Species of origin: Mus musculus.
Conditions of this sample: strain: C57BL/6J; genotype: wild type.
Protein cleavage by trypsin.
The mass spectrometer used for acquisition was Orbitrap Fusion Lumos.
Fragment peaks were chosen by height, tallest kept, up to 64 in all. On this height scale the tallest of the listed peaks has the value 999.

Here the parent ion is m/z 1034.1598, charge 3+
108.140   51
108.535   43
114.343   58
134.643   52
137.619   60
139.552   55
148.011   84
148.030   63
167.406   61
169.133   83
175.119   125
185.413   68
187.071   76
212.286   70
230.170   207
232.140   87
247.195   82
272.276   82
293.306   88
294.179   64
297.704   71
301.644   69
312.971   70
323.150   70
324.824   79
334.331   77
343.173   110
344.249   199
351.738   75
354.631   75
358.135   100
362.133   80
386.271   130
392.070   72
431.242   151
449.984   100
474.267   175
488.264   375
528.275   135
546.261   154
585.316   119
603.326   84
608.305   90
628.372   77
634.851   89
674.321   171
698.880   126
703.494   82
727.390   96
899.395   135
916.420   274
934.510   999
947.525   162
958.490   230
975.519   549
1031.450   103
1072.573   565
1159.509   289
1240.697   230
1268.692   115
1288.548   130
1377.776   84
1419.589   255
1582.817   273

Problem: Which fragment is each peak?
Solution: 175.12: y1 | 232.14: y2 | 546.26: y5 | 674.32: y7 | 916.42: y9 | 1031.45: y10 | 1159.51: y12 | 1288.55: y13 | 1419.59: y14 | 386.27: b1 | 431.24: b5++ | 975.52: b6 | 488.26: b6++ | 1072.57: b7 | 585.32: b8++ | 1268.69: b9 | 634.85: b9++ | 698.88: b10++ | 727.39: b11++ | 1582.82: b12 | 343.17: y3-NH3 | 899.40: y9-NH3 | 958.49: b6-NH3 | 528.28: b7-NH3++ | 947.53: a6 | 1240.70: a9 | 187.07: int GE | 294.18: int PPV | 358.14: int DNQ | 608.31: int PPVQGE | 230.17: intact tag

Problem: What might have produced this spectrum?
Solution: (+229.16)-RPQYSNPPVQGEVMEGADNQGAGEQGR [very high]

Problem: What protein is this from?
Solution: Y-box-binding protein 1 (Ybx1, P62960), residues 203 to 229.

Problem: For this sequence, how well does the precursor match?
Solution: The deviation from the calculated m/z of 1034.1616 is -1.8 ppm.

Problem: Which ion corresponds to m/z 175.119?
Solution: Assignment for m/z 175.119: y1, i.e. the last residue (R), charge 1+.